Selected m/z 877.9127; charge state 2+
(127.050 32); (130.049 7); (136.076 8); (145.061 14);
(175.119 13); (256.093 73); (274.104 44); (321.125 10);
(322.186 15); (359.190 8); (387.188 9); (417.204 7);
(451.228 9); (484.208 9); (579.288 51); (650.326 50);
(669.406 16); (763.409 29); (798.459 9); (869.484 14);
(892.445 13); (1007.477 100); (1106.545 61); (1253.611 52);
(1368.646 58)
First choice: GSEIDFVDELAGAEFR (0.99)
Molecular formula: C77H115N19O28 | Mass error: -2.9 ppm | Cleavages seen: 13 of 15 | Species: Caulobacter vibrioides
Ion assignments: 175.119 y(1), 322.186 y(2), 451.228 y(3), 579.288 y(5), 650.326 y(6), 763.409 y(7), 892.445 y(8), 1007.477 y(9), 1106.545 y(10), 1253.611 y(11), 1368.646 y(12), 145.061 b(2), 274.104 b(3), 387.188 b(4), 127.050 b(2)-H2O, 256.093 b(3)-H2O, 484.208 b(5)-H2O, 359.190 a(4)

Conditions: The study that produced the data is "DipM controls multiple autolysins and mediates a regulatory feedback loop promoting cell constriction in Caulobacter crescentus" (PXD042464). The sample was prepared from Caulobacter vibrioides. Sample conditions: strain: NA1000 derivative; material: cells; extract: anti-FLAG co-immunoprecipitation after formaldehyde crosslinking. Peptides were generated by digestion with trypsin. Fragment spectra were generated by HCD and measured on Q Exactive Plus.